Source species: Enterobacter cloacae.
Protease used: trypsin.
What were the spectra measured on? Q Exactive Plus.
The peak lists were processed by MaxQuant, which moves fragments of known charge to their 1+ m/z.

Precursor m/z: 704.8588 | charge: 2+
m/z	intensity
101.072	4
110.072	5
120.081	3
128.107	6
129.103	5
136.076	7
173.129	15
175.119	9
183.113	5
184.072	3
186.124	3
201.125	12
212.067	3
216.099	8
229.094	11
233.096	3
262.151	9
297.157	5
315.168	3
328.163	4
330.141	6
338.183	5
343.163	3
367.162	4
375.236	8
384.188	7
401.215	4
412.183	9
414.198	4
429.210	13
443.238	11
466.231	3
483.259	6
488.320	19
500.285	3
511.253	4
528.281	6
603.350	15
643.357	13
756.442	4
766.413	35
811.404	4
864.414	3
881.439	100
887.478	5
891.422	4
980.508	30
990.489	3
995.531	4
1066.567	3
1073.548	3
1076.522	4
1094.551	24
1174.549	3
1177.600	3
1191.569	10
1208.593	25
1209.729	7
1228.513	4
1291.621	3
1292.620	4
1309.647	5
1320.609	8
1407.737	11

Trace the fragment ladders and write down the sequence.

The precursor at m/z 704.8588, charge 2+, has a neutral mass of 1407.703 Da.

y fragments, read from the C-terminus, starting with one water and one proton (19.018):
y1 175.119: +156.101 = R
y2 262.151: +87.032 = S
y3 375.236: +113.085 = L/I
y4 488.320: +113.084 = L/I
y5 603.350: +115.030 = D
y6 766.413: +163.063 = Y
y7 881.439: +115.026 = D
y8 980.508: +99.069 = V
y9 1094.551: +114.043 = N
y10 1208.593: +114.042 = N
y11 1309.647: +101.054 = T
Between the last y ion and the whole peptide (MH+): 99.06 = V

The b ions, taken from the N-terminus, build up from a proton (1.007):
b2 201.125: +200.118 = a gap (could be L/I + S, or T + V, in either order)
b3 315.168: +114.043 = N
b4 429.210: +114.042 = N
b5 528.281: +99.071 = V

For the matched peptide, VTNNVDYDLLSR, the calculated mass is 1407.699 Da. Telling L from I takes more than these masses.

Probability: 0.99
Interpreted peaks:
881.439 → y7+
766.413 → y6+
980.508 → y8+
1208.593 → y10+
1094.551 → y9+
488.320 → y4+
173.129 → a2+
603.350 → y5+
429.210 → b4+
201.125 → b2+
229.094 → internal NN
1191.569 → y10-NH3+
412.183 → b4-NH3+
175.119 → y1+
262.151 → y2+
216.099 → internal TN
375.236 → y3+
136.076 → immonium Y
528.281 → b5+
330.141 → internal TNN
1309.647 → y11+
183.113 → b2-H2O+
297.157 → b3-H2O+
328.163 → internal NNV
401.215 → a4+
1292.620 → y11-NH3+
511.253 → b5-NH3+
1291.621 → y11-H2O+
864.414 → y7-NH3+
315.168 → b3+
500.285 → a5+